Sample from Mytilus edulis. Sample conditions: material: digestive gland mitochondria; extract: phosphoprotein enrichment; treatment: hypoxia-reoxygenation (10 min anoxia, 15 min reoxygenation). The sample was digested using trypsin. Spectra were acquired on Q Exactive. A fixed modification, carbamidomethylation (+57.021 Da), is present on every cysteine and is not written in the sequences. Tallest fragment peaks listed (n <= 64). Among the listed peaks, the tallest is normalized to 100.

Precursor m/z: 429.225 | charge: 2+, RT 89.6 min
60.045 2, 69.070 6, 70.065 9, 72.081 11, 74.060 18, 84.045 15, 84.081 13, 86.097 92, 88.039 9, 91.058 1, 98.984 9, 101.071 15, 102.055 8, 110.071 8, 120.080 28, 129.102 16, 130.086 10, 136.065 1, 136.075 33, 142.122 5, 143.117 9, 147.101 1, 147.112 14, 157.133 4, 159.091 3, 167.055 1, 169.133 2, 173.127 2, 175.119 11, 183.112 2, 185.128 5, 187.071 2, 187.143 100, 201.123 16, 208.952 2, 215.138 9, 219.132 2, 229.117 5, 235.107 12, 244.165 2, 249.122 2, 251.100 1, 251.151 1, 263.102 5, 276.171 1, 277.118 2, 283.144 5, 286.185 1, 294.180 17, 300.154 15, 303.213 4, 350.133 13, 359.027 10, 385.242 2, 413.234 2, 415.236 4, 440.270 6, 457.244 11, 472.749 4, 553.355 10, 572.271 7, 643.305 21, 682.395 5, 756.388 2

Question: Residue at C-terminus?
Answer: Lysine (K).

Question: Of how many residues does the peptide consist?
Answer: It has 7 residues.

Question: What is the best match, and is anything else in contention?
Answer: TLADYFK
Posterior probability: 99%

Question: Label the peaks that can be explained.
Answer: a1 74.06 | immonium K-NH3 84.08 | immonium L/I 86.10 | immonium D 88.04 | immonium F 120.08 | y1-H2O 129.10 | y1-NH3 130.09 | immonium Y 136.08 | y1 147.11 | LA-CO internal 157.13 | LA internal 185.13 | AD internal 187.07 | a2 187.14 | b2 215.14 | y2-H2O 276.17 | y2 294.18 | LAD internal 300.15 | ADY internal 350.13 | y3 457.24 | y4 572.27 | y5 643.31 | y6 756.39

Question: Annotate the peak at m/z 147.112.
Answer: m/z 147.112, ion y1, the last residue (K), charge 1+.

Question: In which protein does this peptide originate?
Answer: RUN and FYVE domain-containing protein 2,Protein RUFY3,RUN and FYVE domain-containing protein 1 (MEDL_25204, A0A8S3RRM0), residues 147 to 153.